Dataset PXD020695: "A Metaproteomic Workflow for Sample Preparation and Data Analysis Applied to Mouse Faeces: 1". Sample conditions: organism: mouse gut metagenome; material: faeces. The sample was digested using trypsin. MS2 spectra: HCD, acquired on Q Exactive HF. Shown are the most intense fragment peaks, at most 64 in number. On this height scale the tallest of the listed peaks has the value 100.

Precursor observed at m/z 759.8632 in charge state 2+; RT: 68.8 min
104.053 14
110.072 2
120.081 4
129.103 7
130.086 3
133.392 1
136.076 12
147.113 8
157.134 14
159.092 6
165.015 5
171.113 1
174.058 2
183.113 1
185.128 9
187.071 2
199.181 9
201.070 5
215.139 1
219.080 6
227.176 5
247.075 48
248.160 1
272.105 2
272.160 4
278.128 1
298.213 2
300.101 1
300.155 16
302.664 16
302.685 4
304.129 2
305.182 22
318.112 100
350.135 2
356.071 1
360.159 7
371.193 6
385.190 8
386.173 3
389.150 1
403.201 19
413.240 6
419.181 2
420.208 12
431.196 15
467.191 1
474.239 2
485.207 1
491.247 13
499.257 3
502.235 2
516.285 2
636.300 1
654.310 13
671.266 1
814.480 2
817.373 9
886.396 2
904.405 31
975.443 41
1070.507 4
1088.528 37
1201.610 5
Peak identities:
* 147.113 = y(1) +K
* 248.160 = y(2) +T
* 305.182 = y(3) +G
* 420.208 = y(4) +D
* 491.247 = y(5) +A
* 654.310 = y(6) +Y
* 817.373 = y(7) +Y
* 904.405 = y(8) +S
* 975.443 = y(9) +A
* 1088.528 = y(10) +I
* 1201.610 = y(11) +I
* 247.075 = b(2) +MD
* 318.112 = b(3) +A
* 431.196 = b(4) +I
* 129.103 = y(1)-H2O
* 130.086 = y(1)-NH3
* 636.300 = y(6)-H2O
* 886.396 = y(8)-H2O
* 1070.507 = y(10)-H2O
* 300.101 = b(3)-H2O
* 219.080 = a(2)
* 403.201 = a(4)
* 157.134 = internal AI-CO
* 185.128 = internal AI
* 187.071 = internal DA
* 199.181 = internal II-CO
* 227.176 = internal II
* 272.160 = internal IAS
* 298.213 = internal AII
* 300.155 = internal DAI
* 350.135 = internal YAD
* 413.240 = internal DAII
* 485.207 = internal ASYY
* 104.053 = immonium M
* 136.076 = immonium Y
Putative IDs:
#1 MDAIIASYYADGTK, almost certain
Modified residues: none
Elemental formula: C67H103N15O23S
Error: +3.1 ppm
Backbone bonds with an ion: 12 of 13
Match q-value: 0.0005